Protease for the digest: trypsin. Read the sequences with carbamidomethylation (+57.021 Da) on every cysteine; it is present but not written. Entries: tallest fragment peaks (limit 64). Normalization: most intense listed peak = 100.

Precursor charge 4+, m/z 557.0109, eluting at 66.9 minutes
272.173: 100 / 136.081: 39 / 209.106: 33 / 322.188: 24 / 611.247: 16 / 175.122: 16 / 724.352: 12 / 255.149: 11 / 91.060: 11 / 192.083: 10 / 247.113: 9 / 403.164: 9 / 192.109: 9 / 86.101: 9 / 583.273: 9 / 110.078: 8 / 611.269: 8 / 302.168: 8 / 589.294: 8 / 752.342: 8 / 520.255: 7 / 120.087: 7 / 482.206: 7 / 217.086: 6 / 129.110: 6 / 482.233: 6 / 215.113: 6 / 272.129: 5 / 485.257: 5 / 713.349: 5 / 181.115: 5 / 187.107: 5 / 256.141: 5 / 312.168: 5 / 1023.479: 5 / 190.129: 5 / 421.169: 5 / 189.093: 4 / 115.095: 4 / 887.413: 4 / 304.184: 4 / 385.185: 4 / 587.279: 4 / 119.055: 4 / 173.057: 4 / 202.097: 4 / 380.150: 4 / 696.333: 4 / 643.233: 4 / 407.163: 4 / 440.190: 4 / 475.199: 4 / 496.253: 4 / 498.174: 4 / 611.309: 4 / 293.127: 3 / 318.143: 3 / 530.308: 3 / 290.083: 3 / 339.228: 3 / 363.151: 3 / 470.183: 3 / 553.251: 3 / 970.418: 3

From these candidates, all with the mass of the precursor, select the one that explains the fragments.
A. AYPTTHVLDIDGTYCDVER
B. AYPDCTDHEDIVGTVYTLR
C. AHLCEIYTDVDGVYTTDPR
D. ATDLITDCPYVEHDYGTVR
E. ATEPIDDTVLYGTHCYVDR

AHLCEIYTDVDGVYTTDPR (C).

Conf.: 99%
Identified fragments: 173.057 int DG | 175.122 y1 | 181.115 a2 | 209.106 b2 | 217.086 int TD | 255.149 y2-NH3 | 272.129 int VDG | 272.173 y2 | 290.083 int CE | 304.184 b3-H2O | 322.188 b3 | 380.150 int YTD | 403.164 int LCE | 482.206 b4 | 553.251 y10-NH3(2+) | 583.273 a5 | 589.294 y5 | 611.269 b5 | 724.352 b6 | 752.342 y6 | 887.413 b7 | 970.418 b8-H2O | 1023.479 y9